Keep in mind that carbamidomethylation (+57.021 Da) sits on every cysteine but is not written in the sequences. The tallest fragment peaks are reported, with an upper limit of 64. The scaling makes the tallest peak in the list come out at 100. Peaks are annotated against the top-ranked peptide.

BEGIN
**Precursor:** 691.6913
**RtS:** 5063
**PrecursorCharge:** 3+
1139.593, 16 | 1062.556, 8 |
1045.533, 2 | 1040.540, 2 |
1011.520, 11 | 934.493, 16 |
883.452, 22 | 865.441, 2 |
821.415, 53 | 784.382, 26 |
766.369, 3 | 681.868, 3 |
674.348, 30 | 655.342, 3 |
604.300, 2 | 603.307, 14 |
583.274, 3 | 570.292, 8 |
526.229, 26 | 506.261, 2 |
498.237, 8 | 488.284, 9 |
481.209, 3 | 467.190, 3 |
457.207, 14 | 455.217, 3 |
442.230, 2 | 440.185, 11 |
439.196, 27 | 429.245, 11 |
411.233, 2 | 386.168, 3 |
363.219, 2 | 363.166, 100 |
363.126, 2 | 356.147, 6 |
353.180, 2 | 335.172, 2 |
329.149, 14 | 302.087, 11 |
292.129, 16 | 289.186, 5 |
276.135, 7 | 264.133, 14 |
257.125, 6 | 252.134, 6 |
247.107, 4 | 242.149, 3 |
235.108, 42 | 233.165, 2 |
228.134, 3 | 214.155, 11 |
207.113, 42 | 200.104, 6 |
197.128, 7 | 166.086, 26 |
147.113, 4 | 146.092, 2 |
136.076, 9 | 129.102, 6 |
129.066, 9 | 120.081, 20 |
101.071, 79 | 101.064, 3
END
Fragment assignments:
mz,ion
101.064,y_2-NH3^2+
101.071,Q immonium
120.081,F immonium
129.102,y_1-H2O
147.113,y_1
289.186,y_3
356.147,PEE internal
386.168,ADAQ internal
411.233,b_4-H2O
429.245,b_4
442.230,b_8^2+
455.217,PEEV internal
488.284,y_5
506.261,b_9^2+
570.292,b_10^2+
583.274,PEEVQ internal
603.307,y_6
655.342,b_6
674.348,y_7
766.369,b_7-H2O
784.382,b_7
821.415,y_8
865.441,b_8-H2O
883.452,b_8
934.493,y_9
1011.520,b_9
1045.533,y_10-NH3
1062.556,y_10
Plausible peptides:
  KAQTPEEVQQLFADAQAAK (99%)
Modifications: none; Elemental formula: C90H145N25O31; Theoretical neutral mass: 2072.0538 Da; Share of listed intensity explained: 43%; Protein's organism: Liquorilactobacillus hordei; Order not fixed by the main ion series: K1-T4, P5-E6, A15-Q16

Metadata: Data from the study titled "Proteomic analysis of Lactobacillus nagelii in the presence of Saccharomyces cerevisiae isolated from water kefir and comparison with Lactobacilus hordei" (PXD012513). Sample details: organism: Liquorilactobacillus hordei; strain: TMW 1.1822; material: whole culture cells; treatment: none (single culture); time: 10 hour; medium: water kefir medium. Digestion protease: trypsin. Fragment spectra were generated by HCD and measured on Q Exactive HF.